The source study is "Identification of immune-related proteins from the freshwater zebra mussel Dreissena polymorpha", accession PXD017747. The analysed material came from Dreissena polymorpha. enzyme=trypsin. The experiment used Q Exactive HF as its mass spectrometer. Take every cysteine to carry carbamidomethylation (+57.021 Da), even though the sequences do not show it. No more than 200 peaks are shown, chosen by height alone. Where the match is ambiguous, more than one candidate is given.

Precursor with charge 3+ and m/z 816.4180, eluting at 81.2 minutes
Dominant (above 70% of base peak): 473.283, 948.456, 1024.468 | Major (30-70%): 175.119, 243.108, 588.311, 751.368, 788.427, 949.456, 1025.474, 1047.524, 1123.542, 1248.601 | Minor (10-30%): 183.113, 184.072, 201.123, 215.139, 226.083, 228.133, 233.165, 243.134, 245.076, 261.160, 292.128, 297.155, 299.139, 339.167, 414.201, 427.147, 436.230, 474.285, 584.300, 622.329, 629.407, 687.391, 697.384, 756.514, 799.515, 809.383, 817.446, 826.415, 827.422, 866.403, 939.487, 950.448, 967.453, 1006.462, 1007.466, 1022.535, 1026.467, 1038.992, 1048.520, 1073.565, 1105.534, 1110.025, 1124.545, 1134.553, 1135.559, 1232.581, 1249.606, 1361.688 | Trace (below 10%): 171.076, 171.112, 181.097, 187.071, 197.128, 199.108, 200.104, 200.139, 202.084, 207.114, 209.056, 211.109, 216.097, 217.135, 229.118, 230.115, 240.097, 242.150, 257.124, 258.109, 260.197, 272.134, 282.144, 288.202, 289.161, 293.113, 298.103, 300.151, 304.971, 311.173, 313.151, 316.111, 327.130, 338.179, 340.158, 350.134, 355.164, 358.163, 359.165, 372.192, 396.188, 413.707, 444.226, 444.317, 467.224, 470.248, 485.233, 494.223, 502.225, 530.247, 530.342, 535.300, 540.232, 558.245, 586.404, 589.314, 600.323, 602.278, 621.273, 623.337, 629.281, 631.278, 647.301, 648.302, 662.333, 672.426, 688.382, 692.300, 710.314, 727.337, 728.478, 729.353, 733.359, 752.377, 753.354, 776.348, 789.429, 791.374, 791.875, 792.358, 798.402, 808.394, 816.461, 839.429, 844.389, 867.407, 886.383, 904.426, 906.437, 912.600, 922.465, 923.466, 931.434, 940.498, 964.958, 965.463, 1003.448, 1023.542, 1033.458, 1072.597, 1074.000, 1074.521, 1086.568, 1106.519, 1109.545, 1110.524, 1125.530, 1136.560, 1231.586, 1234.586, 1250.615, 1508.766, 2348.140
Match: NQPTNTAVLFLNSVCTVDGQLR
Assignment confidence: 99%
Other candidates: -
Calculated mass: 2446.2275 Da; Precursor error: +1.9 ppm; Explained intensity: 39%; Protein: Uncharacterized protein (DPMN_050942, A0A9D4HLR2); Location: 350-371; Protein's organism: Dreissena polymorpha; Neutral mass: 2446.232 Da; Order taken from the database: N1-Q2, T4-A7, T16-V17, G19-Q20
Marked peaks: y1 175.119; y2 288.202; y4 473.283; y5 588.311; y7 788.427; y8 948.456; y9 1047.524; y10 1134.553; y11 1248.601; y12 1361.688; y13 1508.766; b2 243.108; b3 340.158; b7 727.337; b8 826.415; b9 939.487; b10 1086.568; y8-NH3 931.434; y11-NH3 1231.586; b2-NH3 226.083; b7-NH3 710.314; b8-H2O 808.394; b8-NH3 809.383; b9-NH3 922.465; PTN internal 313.151; PTNT internal 414.201; PTNTA internal 485.233; PTNTAV internal 584.300; y4 M+1 474.285; y5 M+1 589.314; y7 M+1 789.429; b8 M+1 827.422; b9-NH3 M+1 923.466; b9 M+1 940.498; y8 M+1 949.456; y9 M+1 1048.520; y10 M+1 1135.559; y10 M+2 1136.560; y11 M+1 1249.606; y11 M+2 1250.615
Probably mixed in: EADELFAAGEYQVGTDESVFNR [z=3] - y2 289.161; b3 316.111; y3 436.230; y4 535.300; y5 622.329; y6 751.368; b7 776.348; y7 866.403; y8 967.453; y9 1024.468; y10 1123.542